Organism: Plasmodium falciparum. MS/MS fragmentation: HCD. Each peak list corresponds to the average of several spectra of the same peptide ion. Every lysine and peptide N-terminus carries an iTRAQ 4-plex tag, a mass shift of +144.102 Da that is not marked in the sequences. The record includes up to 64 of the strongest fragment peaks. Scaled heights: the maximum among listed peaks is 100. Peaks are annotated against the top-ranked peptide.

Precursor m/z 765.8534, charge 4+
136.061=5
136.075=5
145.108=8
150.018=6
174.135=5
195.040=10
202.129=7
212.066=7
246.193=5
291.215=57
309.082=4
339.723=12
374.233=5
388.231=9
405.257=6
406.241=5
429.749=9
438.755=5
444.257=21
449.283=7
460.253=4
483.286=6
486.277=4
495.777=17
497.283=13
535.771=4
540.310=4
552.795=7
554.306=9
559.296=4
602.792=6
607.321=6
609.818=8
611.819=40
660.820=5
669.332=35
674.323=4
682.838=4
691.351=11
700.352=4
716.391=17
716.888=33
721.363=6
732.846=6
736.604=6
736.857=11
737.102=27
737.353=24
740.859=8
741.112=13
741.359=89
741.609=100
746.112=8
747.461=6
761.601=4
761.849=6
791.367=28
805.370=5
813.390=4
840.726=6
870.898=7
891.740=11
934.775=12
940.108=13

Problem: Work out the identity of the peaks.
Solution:
291.22	y1
406.24	y2
339.72	y3^2+
202.13	b1
444.26	b3
607.32	b4
721.36	b5
497.28	b6^2+
554.31	b7^2+
611.82	b8^2+
669.33	b9^2+
791.37	b11^2+
388.23	y2-H2O
747.46	y4-H3PO4
374.23	y4-H3PO4^2+
438.76	y5-H3PO4^2+
495.78	y6-H3PO4^2+
552.80	y7-H3PO4^2+
609.82	y8-H3PO4^2+
691.35	y9-H3PO4^2+
813.39	y11-H3PO4^2+
870.90	y12-H3PO4^2+
660.82	b9-NH3^2+
174.14	a1
741.36	p-H3PO4^4+
761.60	p-NH3^4+
136.08	Imm-Y
145.11	intact tag
741.61	p-H3PO4^4+ 13C
761.85	p-NH3^4+ 13C

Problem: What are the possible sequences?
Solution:
* GIEYNKNDDEDYNNNES[Phospho]KDK | 99%

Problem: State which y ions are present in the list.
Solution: y1, y2 and y3.

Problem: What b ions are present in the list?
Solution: b1, b3, b4, b5, b6, b7, b8, b9 and b11.